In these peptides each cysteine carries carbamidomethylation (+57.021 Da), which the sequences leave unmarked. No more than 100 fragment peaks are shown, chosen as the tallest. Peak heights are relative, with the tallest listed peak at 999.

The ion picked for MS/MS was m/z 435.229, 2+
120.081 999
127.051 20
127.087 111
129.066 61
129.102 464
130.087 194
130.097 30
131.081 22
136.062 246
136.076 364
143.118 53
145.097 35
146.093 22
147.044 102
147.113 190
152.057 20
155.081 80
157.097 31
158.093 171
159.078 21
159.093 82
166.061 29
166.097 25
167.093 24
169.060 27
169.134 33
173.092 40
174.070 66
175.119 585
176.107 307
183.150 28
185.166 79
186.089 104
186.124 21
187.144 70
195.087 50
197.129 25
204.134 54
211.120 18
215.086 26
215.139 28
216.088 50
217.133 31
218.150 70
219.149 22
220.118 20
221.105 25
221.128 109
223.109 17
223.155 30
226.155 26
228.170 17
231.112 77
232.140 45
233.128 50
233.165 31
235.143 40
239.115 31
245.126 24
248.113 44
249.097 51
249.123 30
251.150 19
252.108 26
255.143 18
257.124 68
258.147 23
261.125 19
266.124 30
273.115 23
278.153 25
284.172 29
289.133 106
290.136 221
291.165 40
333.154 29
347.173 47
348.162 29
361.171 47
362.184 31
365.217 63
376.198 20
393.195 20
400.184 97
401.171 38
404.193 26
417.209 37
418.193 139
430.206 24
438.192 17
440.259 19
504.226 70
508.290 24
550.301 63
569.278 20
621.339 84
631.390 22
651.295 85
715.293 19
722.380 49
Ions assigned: 120.08 = imm(F), 129.10 = y1-H2O+, 130.09 = y1-NH3+, 147.11 = y1+, 218.15 = y2+, 221.13 = a2+, 231.11 = b2-H2O+, 249.12 = b2+, 257.12 = internal AGQ, 333.15 = internal GQF, 347.17 = internal QFA, 365.22 = y3+, 404.19 = internal AGQF, 550.30 = y5+, 621.34 = y6+, 722.38 = y7+
Proposed sequence: FTAGQFAK
Assignment confidence: 0.99
Molecular formula: C41H60N10O11; Monoisotopic mass: 868.4443 Da; Explained intensity: 34%; Source protein: Flavodoxin/ferredoxin--NADP reductase (fpr, B4F164); Location: 31-38; Precursor neutral mass: 868.443 Da; Order taken from the database: G4-Q5

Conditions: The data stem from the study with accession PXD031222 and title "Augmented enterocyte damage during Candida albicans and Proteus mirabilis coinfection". The study covers Candida albicans and Proteus mirabilis HI4320. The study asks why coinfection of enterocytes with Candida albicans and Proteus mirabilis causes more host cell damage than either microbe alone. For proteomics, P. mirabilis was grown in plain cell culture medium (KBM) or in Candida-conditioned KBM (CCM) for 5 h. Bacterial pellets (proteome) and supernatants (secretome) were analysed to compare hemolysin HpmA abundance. Recorded for this sample: strain: HI4320; medium: KBM cell culture medium; treatment: none (unconditioned medium); time: 5 h. Digestion: trypsin. Instrument for these spectra: Q Exactive HF.